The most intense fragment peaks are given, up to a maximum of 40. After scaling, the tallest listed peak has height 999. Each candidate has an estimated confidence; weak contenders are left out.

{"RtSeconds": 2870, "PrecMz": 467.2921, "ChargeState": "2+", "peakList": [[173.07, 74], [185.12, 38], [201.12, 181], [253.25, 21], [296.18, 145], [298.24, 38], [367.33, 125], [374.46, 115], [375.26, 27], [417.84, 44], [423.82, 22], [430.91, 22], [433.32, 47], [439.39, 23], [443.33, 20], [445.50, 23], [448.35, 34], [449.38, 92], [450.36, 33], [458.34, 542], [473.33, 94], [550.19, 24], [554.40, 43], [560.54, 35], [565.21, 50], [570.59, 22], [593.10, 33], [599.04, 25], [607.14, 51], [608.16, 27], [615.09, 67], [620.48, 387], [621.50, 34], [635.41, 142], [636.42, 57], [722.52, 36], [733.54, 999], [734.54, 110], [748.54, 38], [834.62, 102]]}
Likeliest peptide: VTLFVNIK 0.99
Mods: none; Chemical formula: C45H76N10O11; Precursor error: +0.2 ppm; Bonds covered: 5 of 7; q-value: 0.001; Neutral mass: 932.570 Da; Order taken from the database: N6-K8
Peak labels: y3 374.46, y4 473.33, y5 620.48, y6 733.54, y6^2+ 367.33, y7 834.62, y7^2+ 417.84, b2 201.12, b5 560.54, b3-H2O 296.18, b4-H2O 443.33, a2 173.07, p-H2O^2+ 458.34, y3 13C 375.26, y5 13C 621.50, y6 13C 734.54

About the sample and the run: Proteolysis: trypsin. Measured on LTQ Orbitrap Velos (CID). Expect fragment mass errors of up to 0.5 m/z.